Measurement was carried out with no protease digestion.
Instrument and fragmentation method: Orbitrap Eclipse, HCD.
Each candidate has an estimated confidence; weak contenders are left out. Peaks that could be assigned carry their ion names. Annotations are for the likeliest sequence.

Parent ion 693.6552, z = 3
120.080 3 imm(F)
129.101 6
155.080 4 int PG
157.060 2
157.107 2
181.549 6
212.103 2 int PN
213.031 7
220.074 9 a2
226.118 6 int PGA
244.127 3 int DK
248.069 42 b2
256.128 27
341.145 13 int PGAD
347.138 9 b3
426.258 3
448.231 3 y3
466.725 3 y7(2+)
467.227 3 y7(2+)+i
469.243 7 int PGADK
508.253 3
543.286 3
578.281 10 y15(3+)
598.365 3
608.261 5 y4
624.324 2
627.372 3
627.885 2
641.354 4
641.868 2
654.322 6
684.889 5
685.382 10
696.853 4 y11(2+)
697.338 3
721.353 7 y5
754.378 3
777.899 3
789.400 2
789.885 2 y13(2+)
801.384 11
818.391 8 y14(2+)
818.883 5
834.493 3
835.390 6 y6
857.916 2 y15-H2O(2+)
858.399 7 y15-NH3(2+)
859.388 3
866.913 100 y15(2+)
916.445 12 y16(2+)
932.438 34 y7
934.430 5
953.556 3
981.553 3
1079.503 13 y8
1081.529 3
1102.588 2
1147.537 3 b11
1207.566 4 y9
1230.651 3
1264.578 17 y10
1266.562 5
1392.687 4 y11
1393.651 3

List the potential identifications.
#1 SC(+57.02)VPGADKGQFPNLC(+57.02)RLC(+57.02) - almost certain